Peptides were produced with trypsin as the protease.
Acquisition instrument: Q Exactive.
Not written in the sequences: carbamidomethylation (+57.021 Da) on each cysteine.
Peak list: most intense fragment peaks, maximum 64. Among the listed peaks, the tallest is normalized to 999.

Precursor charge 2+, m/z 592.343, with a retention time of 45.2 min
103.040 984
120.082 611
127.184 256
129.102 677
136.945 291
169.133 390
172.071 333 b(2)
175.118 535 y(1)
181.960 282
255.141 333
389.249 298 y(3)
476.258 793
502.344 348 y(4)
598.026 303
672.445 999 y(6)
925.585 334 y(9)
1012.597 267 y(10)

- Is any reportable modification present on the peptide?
  No modification to report.

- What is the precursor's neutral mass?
  In daltons, 1182.671, from (m/z − 1.00728) × 2.

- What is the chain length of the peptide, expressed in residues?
  Residues: 12.

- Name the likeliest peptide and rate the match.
  NGSGPVGLILTR 99%

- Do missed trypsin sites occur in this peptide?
  There are none.